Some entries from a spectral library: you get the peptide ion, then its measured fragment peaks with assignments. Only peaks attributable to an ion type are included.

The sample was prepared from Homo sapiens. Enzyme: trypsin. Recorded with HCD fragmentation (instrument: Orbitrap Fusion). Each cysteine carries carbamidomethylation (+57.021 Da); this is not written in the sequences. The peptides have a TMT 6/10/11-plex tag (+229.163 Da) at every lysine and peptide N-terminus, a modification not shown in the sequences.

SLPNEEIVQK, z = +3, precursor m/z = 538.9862
> 230.170 | 83 = intact tag
> 244.156 | 4 = y2-NH3^2
> 317.202 | 11 = b1
> 341.145 | 4 = internal-PNE
> 376.275 | 100 = y1
> 402.290 | 7 = a2
> 430.286 | 51 = b2
> 487.306 | 16 = y2-NH3
> 504.334 | 41 = y2
> 603.402 | 34 = y3
> 641.382 | 17 = b4
> 716.483 | 8 = y4
> 742.428 | 7 = a5
> 770.420 | 21 = b5
> 871.465 | 10 = a6
> 899.465 | 33 = b6
Certainty: 99%

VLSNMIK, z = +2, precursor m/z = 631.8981
> 230.170 | 100 = intact tag
> 301.243 | 22 = a1
> 329.238 | 34 = b1
> 376.275 | 40 = y1
> 442.322 | 13 = b2
> 489.359 | 15 = y2
> 529.355 | 6 = b3
> 620.399 | 6 = y3
> 623.389 | 3 = precursor-NH3^2
> 643.399 | 16 = b4
> 734.445 | 6 = y4
> 746.443 | 6 = a5
> 774.441 | 13 = b5
> 821.470 | 14 = y5
> 887.528 | 8 = b6
> 934.559 | 16 = y6
Certainty: 99%

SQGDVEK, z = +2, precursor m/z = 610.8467
> 230.169 | 100 = intact tag
> 289.207 | 9 = a1
> 317.201 | 17 = b1
> 376.275 | 31 = y1
> 445.260 | 11 = b2
> 487.308 | 13 = y2-H2O
> 502.282 | 6 = b3
> 505.316 | 13 = y2
> 586.380 | 12 = y3-H2O
> 601.841 | 9 = precursor-H2O^2
> 604.382 | 31 = y3
> 617.307 | 47 = b4
> 716.377 | 10 = b5
> 719.406 | 5 = y4
> 776.431 | 17 = y5
> 845.422 | 16 = b6
> 886.480 | 20 = y6-H2O
> 887.468 | 8 = y6-NH3
> 904.496 | 6 = y6
Certainty: 99%

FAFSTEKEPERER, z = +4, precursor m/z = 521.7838
> 120.080 | 81 = imm. F
> 175.118 | 36 = y1
> 230.169 | 59 = intact tag
> 230.635 | 25 = y3^2
> 335.170 | 11 = y5-NH3^2
> 343.681 | 100 = y5^2
> 377.238 | 12 = b1
> 391.557 | 21 = y7^3
> 420.285 | 9 = a2
> 448.274 | 54 = b2
> 487.307 | 13 = internal-EK
> 517.280 | 16 = precursor-H2O^4
> 569.966 | 16 = y12^3
> 595.344 | 26 = b3
> 635.363 | 11 = b7^2
> 669.329 | 24 = y5-NH3
> 682.375 | 16 = b4
> 699.887 | 15 = b8^2
> 700.385 | 16 = b8^2+i
> 736.881 | 10 = y10-NH3^2
> 745.395 | 9 = y10^2
> 798.368 | 8 = y6-NH3
> 854.446 | 9 = y12^2
> 854.948 | 12 = y12^2+i
Certainty: 99%

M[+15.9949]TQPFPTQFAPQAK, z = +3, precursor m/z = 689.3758
> 120.080 | 25 = imm. F
> 230.170 | 100 = intact tag
> 309.154 | 9 = internal-TQP-H2O
> 327.166 | 11 = internal-TQP
> 336.715 | 14 = y4^2
> 376.275 | 86 = y1
> 447.312 | 32 = y2
> 542.309 | 15 = b3-CH4SO
> 575.374 | 14 = y3
> 606.310 | 38 = b3
> 639.366 | 4 = b4-CH4SO
> 672.425 | 71 = y4
> 743.469 | 9 = y5
> 786.431 | 22 = y12-NH3^2
> 822.438 | 10 = a5
> 850.431 | 31 = b5
Certainty: 99%